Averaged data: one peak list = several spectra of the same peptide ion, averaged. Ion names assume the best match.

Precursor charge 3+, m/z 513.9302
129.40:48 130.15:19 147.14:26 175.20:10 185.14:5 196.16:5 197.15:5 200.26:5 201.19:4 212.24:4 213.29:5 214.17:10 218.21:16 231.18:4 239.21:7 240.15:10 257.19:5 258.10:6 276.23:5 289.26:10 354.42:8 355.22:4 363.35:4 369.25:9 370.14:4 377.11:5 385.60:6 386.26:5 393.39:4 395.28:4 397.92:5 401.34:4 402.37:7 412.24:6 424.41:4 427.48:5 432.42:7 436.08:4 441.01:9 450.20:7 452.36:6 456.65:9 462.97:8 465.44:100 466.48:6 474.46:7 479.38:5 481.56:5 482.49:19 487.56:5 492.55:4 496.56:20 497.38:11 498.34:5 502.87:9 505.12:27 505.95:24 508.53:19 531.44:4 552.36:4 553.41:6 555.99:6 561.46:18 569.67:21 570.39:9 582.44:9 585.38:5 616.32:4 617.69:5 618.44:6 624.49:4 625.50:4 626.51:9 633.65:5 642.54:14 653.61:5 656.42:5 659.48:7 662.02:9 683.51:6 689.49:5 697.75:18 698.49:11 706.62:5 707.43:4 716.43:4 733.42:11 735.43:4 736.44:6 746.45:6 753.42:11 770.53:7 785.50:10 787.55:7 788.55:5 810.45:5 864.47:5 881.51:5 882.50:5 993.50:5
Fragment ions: 147.14 (y1), 218.21 (y2), 289.26 (y3), 402.37 (y4), 531.44 (y5), 659.48 (y6), 787.55 (y7), 462.97 (y8++), 642.54 (y11++), 257.19 (b2), 129.40 (b2++), 386.26 (b3), 616.32 (b5), 753.42 (b6), 881.51 (b7), 626.51 (b10++), 662.02 (b11++), 465.44 (b12+++), 130.15 (y1-NH3), 240.15 (b2-NH3), 369.25 (b3-NH3), 496.56 (b8-H2O++), 505.12 (b8++ or y9-NH3++), 569.67 (b9++ or y10-NH3++)
Proposed peptide: KQEETHQQEIAAK
Match confidence: 99%
Theoretical neutral mass: 1538.7689 Da; Share of listed intensity explained: 44%; Stretches of unproven order: K1-Q2, E4-T5

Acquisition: The sample analysed here came from Zea mays. Tandem mass spectra were obtained by HCD. Fragment m/z values are accurate only to about 0.5.